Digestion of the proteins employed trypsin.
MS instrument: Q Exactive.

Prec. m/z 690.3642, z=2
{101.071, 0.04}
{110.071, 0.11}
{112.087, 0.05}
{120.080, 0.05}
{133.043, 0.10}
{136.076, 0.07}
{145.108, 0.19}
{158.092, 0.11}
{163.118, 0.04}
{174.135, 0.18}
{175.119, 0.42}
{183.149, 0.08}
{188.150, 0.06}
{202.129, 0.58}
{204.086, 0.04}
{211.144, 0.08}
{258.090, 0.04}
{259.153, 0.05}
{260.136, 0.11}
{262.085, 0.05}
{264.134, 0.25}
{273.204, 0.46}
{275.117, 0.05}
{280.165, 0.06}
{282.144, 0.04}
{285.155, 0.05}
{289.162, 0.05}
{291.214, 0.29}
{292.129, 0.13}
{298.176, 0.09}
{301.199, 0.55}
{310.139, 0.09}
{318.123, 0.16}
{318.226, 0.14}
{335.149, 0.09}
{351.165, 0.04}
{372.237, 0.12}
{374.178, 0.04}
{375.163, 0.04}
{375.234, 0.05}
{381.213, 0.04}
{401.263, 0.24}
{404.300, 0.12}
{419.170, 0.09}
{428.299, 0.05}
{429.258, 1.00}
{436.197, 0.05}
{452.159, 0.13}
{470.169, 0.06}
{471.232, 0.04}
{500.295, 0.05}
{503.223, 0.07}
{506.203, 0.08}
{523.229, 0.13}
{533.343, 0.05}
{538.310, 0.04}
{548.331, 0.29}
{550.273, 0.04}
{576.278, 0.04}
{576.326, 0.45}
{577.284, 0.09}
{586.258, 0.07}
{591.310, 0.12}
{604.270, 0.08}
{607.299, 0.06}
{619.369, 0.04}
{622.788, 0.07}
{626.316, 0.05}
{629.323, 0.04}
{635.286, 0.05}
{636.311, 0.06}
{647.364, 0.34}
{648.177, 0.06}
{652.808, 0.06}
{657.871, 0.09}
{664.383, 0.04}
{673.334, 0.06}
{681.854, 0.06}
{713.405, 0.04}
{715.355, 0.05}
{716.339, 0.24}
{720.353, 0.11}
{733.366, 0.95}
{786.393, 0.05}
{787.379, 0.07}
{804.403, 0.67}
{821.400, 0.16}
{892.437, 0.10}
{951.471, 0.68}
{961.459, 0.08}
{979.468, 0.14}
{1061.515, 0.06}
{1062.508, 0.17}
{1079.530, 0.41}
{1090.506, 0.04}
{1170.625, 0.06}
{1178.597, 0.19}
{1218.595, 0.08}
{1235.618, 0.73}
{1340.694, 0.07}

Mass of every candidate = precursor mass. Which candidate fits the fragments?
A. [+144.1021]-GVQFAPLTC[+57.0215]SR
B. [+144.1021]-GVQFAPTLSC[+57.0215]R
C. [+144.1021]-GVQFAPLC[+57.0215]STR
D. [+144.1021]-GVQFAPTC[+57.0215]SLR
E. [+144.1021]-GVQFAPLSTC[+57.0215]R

The answer is [+144.1021]-GVQFAPLSTC[+57.0215]R, option E. The number of matched b and y ions is 13 for A, 13 for B, 13 for C, 13 for D and 15 for E.

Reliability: 0.99
Fragment matches: y1 175.119, y2 335.149, y3 436.197, y4 523.229, y5 636.311, y6 733.366, y7 804.403, y8 951.471, y9 1079.530, y10 1178.597, b1 202.129, b2 301.199, b3 429.258, b4 576.326, b5 647.364, y1-NH3 158.092, y2-NH3 318.123, y3-NH3 419.170, y4-NH3 506.203, y6-H2O 715.355, y6-NH3 716.339, y7-H2O 786.393, y7-NH3 787.379, y9-H2O 1061.515, y9-NH3 1062.508, a1 174.135, a2 273.204, a3 401.263, a4 548.331, a5 619.369, prec-NH3^2 681.854, internal PL-CO 183.149, internal PL 211.144, internal TC[+57.0215] 262.085, internal PLS-H2O 280.165, internal PLS 298.176, immonium Q 101.071, immonium R-NH3 112.087, immonium F 120.080, immonium C(cam) 133.043, cleaved tag 145.108